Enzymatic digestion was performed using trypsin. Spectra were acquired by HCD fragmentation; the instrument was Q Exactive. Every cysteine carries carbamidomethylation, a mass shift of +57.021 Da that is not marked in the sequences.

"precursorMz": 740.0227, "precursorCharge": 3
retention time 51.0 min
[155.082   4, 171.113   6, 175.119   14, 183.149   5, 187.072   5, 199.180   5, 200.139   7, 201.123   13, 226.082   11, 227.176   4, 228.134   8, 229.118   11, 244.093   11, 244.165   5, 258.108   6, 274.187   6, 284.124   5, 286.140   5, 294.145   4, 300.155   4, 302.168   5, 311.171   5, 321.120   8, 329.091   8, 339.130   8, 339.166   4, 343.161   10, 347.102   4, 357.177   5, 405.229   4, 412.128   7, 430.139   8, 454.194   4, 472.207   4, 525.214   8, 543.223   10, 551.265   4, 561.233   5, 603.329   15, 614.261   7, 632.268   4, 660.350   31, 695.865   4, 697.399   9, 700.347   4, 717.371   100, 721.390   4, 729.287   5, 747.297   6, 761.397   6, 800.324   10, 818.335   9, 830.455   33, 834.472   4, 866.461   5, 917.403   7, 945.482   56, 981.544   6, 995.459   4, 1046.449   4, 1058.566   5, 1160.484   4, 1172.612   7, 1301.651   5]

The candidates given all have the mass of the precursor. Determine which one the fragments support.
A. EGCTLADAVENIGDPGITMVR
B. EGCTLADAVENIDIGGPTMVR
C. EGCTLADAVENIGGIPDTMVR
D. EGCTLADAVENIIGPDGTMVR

B, i.e. EGCTLADAVENIDIGGPTMVR. Matching the b and y ions to the spectrum gives 16 for A, 21 for B, 16 for C and 16 for D.

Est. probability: 0.99
Assigned peaks: 175.119 [y1+] | 274.187 [y2+] | 405.229 [y3+] | 603.329 [y5+] | 302.168 [y5++] | 660.350 [y6+] | 717.371 [y7+] | 830.455 [y8+] | 945.482 [y9+] | 1058.566 [y10+] | 1172.612 [y11+] | 1301.651 [y12+] | 187.072 [b2+] | 347.102 [b3+] | 561.233 [b5+] | 632.268 [b6+] | 747.297 [b7+] | 818.335 [b8+] | 917.403 [b9+] | 1046.449 [b10+] | 1160.484 [b11+] | 700.347 [y7-NH3+] | 329.091 [b3-H2O+] | 430.139 [b4-H2O+] | 543.223 [b5-H2O+] | 614.261 [b6-H2O+] | 729.287 [b7-H2O+] | 800.324 [b8-H2O+] | 155.082 [internal GP] | 171.113 [internal AV] | 200.139 [internal NI-CO] | 201.123 [internal VE-CO] | 226.082 [internal EN-H2O] | 228.134 [internal NI] | 229.118 [internal VE] | 244.093 [internal EN] | 258.108 [internal ADA] | 286.140 [internal DAV] | 300.155 [internal LAD] | 339.166 [internal ENI-H2O] | 343.161 [internal VEN] | 357.177 [internal ENI] | 472.207 [internal ENID]